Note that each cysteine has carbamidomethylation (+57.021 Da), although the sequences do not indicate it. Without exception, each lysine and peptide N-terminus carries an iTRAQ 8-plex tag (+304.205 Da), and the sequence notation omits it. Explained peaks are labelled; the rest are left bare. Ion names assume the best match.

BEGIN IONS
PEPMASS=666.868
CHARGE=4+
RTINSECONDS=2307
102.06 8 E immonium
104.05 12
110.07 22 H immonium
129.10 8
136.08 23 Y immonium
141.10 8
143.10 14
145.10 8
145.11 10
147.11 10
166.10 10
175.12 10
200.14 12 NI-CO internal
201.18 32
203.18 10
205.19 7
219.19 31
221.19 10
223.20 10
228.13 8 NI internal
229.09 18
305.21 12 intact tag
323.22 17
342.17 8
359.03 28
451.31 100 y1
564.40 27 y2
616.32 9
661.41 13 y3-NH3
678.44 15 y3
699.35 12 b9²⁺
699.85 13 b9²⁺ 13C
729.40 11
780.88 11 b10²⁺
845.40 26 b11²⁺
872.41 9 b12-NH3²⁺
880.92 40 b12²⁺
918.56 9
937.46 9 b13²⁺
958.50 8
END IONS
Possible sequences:
  NNIQHQTQEYEALLNIK 0.99
Modified residues: only the fixed ones
Formula: C103[13C]14H190N32[15N]2O36
Order not fixed by the main ion series: N1-E9

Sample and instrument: Proteolytic enzyme: trypsin. The mass spectrometer was Q Exactive.